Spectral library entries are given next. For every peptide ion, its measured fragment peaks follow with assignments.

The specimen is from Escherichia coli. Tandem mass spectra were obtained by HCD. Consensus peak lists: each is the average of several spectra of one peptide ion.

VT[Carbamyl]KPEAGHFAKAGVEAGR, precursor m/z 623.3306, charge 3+
- 120.081 / 21.6 <F immonium>
- 128.107 / 5.4
- 129.102 / 100.0
- 130.086 / 4.9
- 136.076 / 12.7
- 147.113 / 9.8
- 169.134 / 37.5
- 173.129 / 10.7
- 175.119 / 8.6 <y1>
- 199.108 / 6.3
- 201.124 / 7.5
- 212.139 / 4.9
- 217.137 / 29.0
- 227.103 / 8.6
- 230.150 / 21.1
- 245.133 / 7.3
- 303.178 / 10.1 <y3>
- 338.182 / 5.5
- 364.165 / 13.0
- 392.181 / 11.9
- 406.179 / 7.7
- 432.220 / 5.1 <y4>
- 467.249 / 7.2
- 479.191 / 6.4
- 479.713 / 5.4
- 492.220 / 10.5 <int PEAGH>
- 501.746 / 8.0
- 542.295 / 7.3 <y16+++>
- 560.315 / 4.7
- 561.299 / 5.8
- 563.317 / 5.1
- 567.756 / 7.3
- 588.310 / 23.5 <y6>
- 605.336 / 6.6
- 611.293 / 4.5
- 635.842 / 10.6 <y13++>
- 636.334 / 5.3 <y13++ iso1>
- 639.296 / 8.4 <int PEAGHF>
- 647.337 / 6.1
- 659.348 / 28.0 <y7>
- 698.366 / 7.2
- 710.325 / 5.2
- 729.286 / 10.1
- 746.402 / 5.9
- 748.884 / 66.3 <y15++>
- 761.872 / 17.2
- 770.391 / 11.9
- 776.393 / 7.2
- 787.437 / 9.3 <y8>
- 811.351 / 5.9
- 812.935 / 7.4 <y16++>
- 813.428 / 11.7 <y16++ iso1>
- 844.317 / 4.9
- 857.427 / 5.2
- 858.476 / 13.0 <y9>
- 861.425 / 4.8
- 884.460 / 7.0
- 901.320 / 10.6
- 902.337 / 4.4
- 905.436 / 5.2
- 909.469 / 8.6
- 1002.364 / 23.6
- 1003.401 / 7.1
- 1005.556 / 9.7 <y10>
How sure: 0.99

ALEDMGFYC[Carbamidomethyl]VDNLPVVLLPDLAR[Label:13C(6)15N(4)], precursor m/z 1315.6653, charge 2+
- 90.095 / 26.6
- 101.071 / 15.1
- 110.071 / 15.7
- 120.081 / 62.4 <F immonium>
- 129.102 / 32.2
- 136.076 / 51.0 <Y immonium>
- 137.116 / 25.0
- 143.118 / 12.7
- 155.081 / 11.2
- 157.133 / 35.2 <a2>
- 159.091 / 10.6
- 169.097 / 14.4
- 169.133 / 24.5 <int PV-CO>
- 171.113 / 16.3
- 175.119 / 14.7
- 181.097 / 11.0
- 183.149 / 21.4 <int LP-CO>
- 185.092 / 10.2 <int PD-CO>
- 185.127 / 86.2 <b2>
- 197.128 / 32.0 <int PV>
- 201.123 / 20.7 <int DL-CO>
- 211.144 / 18.9 <int LP>
- 212.102 / 10.9
- 213.087 / 25.6 <int PD>
- 214.118 / 13.1
- 215.139 / 16.6 <int LE-CO>
- 226.118 / 14.5
- 228.134 / 14.8 <int NL>
- 229.118 / 13.9 <int DL>
- 240.134 / 11.1
- 242.148 / 15.8
- 243.133 / 16.5 <int LE>
- 244.092 / 12.0
- 254.149 / 13.2
- 256.164 / 12.4 <y2>
- 296.196 / 25.4 <int PVV>
- 298.176 / 11.4
- 300.155 / 10.6 <int DLA>
- 304.095 / 12.6 <int DMG>
- 313.186 / 16.6
- 324.101 / 11.4 <int YC[Carbamidomethyl]>
- 336.137 / 11.3 <int MGF>
- 358.159 / 11.6 <int LED>
- 369.248 / 94.6 <y3>
- 375.133 / 12.2 <int C[Carbamidomethyl]VD>
- 397.207 / 11.8 <int PDLA>
- 415.127 / 12.6
- 416.221 / 15.8
- 429.196 / 14.6 <b4>
- 456.135 / 16.9
- 509.198 / 14.2
- 563.304 / 16.8
- 573.304 / 9.8
- 581.327 / 100.0 <y5>
- 694.411 / 45.5 <y6>
- 714.387 / 10.1
- 715.381 / 10.4
- 807.495 / 34.0 <y7>
- 906.565 / 17.4 <y8>
- 1102.684 / 89.6 <y10>
- 1215.764 / 9.9 <y11>
- 1329.810 / 15.2 <y12>
- 1444.840 / 11.4 <y13>
- 1445.841 / 11.8 <y13 iso1>
How sure: 0.99

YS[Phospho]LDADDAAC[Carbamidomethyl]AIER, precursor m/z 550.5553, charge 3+
- 223.107 / 12.4
- 229.118 / 4.5 <int LD>
- 233.092 / 6.4 <b2-H3PO4>
- 251.102 / 17.5
- 301.785 / 19.6
- 304.161 / 7.7 <y2>
- 316.150 / 5.5 <y5-NH3++>
- 346.176 / 9.4 <b3-H3PO4>
- 387.187 / 2.7 <y7-NH3++>
- 415.181 / 1.5 <int LDAD>
- 417.245 / 4.8 <y3>
- 419.156 / 3.4
- 479.213 / 8.6
- 488.283 / 6.3 <y4>
- 498.234 / 2.1
- 498.298 / 9.0
- 505.228 / 1.1
- 648.312 / 13.6 <y5>
- 665.278 / 1.8
- 719.350 / 17.5 <y6>
- 780.303 / 1.3
- 790.388 / 21.7 <y7>
- 905.415 / 20.5 <y8>
- 1020.440 / 24.7 <y9>
- 1047.484 / 3.9
- 1091.478 / 25.9 <y10>
- 1178.615 / 7.8
- 1179.620 / 10.3
- 1190.581 / 1.1
- 1206.504 / 25.4 <y11>
- 1319.588 / 6.4 <y12>
- 1406.614 / 3.1
- 1569.683 / 100.0
- 1809.088 / 2.1
How sure: 0.99

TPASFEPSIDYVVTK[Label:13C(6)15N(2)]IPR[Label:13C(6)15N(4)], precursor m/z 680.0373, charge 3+
- 90.095 / 36.1
- 91.054 / 16.7
- 92.563 / 11.4
- 101.071 / 10.7
- 102.055 / 13.7 <E immonium>
- 110.071 / 37.2
- 119.049 / 7.7
- 120.081 / 100.0 <F immonium>
- 129.102 / 24.6
- 136.075 / 93.2 <Y immonium>
- 137.116 / 65.7
- 141.102 / 18.4 <int PA-CO>
- 155.081 / 8.8
- 157.097 / 13.5 <int PS-CO>
- 159.091 / 38.5
- 167.081 / 11.5 <int PS-H2O>
- 169.097 / 19.0 <int PA>
- 169.133 / 9.9
- 171.112 / 29.8 <a2>
- 173.128 / 26.7
- 175.118 / 11.0
- 183.112 / 8.4
- 183.149 / 12.3 <int IP-CO>
- 185.092 / 20.4 <int PS>
- 185.127 / 38.8 <y1>
- 197.128 / 9.2
- 199.107 / 33.3 <b2>
- 207.112 / 24.4 <int SF-CO>
- 211.143 / 11.8 <int IP>
- 213.086 / 9.5
- 215.138 / 8.1
- 219.149 / 10.8
- 227.102 / 8.6 <int EP>
- 228.133 / 7.6
- 229.117 / 11.6 <int ID>
- 235.107 / 21.3 <int SF>
- 238.118 / 9.4 <int PAS-H2O>
- 238.163 / 13.9 <int TK[Label:13C(6)15N(2)]>
- 251.102 / 11.5 <int DY-CO>
- 252.133 / 9.6 <b3-H2O>
- 256.128 / 13.3 <int PAS>
- 264.156 / 22.0
- 270.144 / 14.7 <b3>
- 277.117 / 7.8 <int FE>
- 279.097 / 7.9 <int DY>
- 280.164 / 8.0
- 282.179 / 40.9 <y2>
- 288.133 / 7.7
- 339.165 / 8.7 <b4-H2O>
- 395.263 / 17.0 <y3>
- 413.202 / 28.9 <int PSID>
- 434.223 / 8.0
- 531.372 / 22.5 <y4>
- 543.312 / 9.0
- 597.286 / 9.3
- 615.275 / 8.2 <b6-H2O>
- 632.419 / 58.0 <y5>
- 633.286 / 18.6 <b6>
- 731.487 / 70.4 <y6>
- 830.555 / 28.7 <y7>
- 993.617 / 25.3 <y8>
- 1045.478 / 7.8 <b10>
- 1108.644 / 24.9 <y9>
- 1405.812 / 11.8 <y12>
How sure: 0.99